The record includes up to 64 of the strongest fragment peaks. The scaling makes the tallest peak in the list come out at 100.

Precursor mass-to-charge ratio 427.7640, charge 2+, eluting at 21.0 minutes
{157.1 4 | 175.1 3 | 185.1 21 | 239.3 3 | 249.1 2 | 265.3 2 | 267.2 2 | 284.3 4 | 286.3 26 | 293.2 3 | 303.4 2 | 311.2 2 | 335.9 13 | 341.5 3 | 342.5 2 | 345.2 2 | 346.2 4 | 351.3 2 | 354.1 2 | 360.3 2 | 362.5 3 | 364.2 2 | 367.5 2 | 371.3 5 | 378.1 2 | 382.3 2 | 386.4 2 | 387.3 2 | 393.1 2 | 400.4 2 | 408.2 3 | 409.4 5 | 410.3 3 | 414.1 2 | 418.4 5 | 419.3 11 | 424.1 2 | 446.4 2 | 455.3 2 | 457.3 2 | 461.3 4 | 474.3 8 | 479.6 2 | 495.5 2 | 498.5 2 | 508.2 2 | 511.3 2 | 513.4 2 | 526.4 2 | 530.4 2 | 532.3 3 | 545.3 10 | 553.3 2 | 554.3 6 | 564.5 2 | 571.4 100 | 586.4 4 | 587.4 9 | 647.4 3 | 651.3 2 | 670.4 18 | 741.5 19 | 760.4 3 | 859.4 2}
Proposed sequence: IAVPNKGR
Estimated probability: 0.99
Mods: none; Molecular formula: C37H67N13O10; Theoretical neutral mass: 853.5134 Da; Explained intensity: 61%; Bonds covered: 6 of 7; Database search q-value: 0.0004; Precursor neutral mass: 853.513 Da; Order taken from the database: K6-G7
Peak identities: 175.1 is y1 | 360.3 is y3 | 474.3 is y4 | 571.4 is y5 | 286.3 is y5++ | 670.4 is y6 | 335.9 is y6++ | 741.5 is y7 | 371.3 is y7++ | 185.1 is b2 | 284.3 is b3 | 457.3 is y4-NH3 | 554.3 is y5-NH3

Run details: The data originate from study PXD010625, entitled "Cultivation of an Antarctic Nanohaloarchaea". Cell pellet bead-beaten in RIPA buffer; proteins separated on 3-8% Tris-acetate gel, silver-stained, sliced by size range, reduced, alkylated, trypsin-digested in gel; nanoLC-MS/MS on Orbitrap Fusion Lumos. Experimental condition: run type: fraction series; organism: Candidatus Nanohaloarchaeum antarcticus with Halorubrum lacusprofundi (enrichment co-culture); material: cells (whole cell protein extract); extract: SDS-PAGE gel slice, in-gel trypsin digest; fraction: gel slice below 52 kDa. Digestion protease: trypsin. The measurements were made on Orbitrap Fusion Lumos. Fragment tolerance: 0.5 m/z.